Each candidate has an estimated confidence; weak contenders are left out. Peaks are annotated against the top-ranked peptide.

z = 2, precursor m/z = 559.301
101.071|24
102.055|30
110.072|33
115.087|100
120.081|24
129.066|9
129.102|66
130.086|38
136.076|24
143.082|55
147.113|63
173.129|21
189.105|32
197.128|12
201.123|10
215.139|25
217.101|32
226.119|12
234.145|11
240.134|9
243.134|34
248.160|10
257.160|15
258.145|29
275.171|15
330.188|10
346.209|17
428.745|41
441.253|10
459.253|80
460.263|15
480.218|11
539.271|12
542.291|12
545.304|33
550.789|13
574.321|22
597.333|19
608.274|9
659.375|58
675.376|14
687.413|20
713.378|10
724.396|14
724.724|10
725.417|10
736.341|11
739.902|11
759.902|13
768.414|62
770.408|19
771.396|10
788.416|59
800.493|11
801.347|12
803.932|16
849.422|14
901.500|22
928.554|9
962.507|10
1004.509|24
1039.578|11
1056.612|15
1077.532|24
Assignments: [(147.113, "y1"), (234.145, "y2"), (459.253, "y4"), (659.375, "y6"), (788.416, "y7"), (901.500, "y8"), (1004.509, "y9"), (217.101, "b2"), (330.188, "b3"), (129.102, "y1-H2O"), (130.086, "y1-NH3"), (542.291, "y5-H2O"), (770.408, "y7-H2O"), (771.396, "y7-NH3"), (189.105, "a2"), (550.789, "prec-NH3++"), (101.071, "imm. Q"), (102.055, "imm. E")]
Possible peptides:
- LCIEVTPQSK [secure]
Elemental formula: C48H84N12O16S; Theoretical neutral mass: 1116.5849 Da; Matched intensity: 40%; Bonds covered: 7 of 9; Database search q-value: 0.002; Protein: ATP-binding cassette sub-family E member 1 (Abce1, P61222); Position in protein: 37-46

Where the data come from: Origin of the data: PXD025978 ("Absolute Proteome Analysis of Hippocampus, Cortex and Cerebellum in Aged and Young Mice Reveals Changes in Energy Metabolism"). The material is from Mus musculus. The sample: strain: C57BL/10J; extract: SDS lysate, MED FASP LysC and trypsin digest. Proteolysis: trypsin. Acquired on Q Exactive HF with HCD.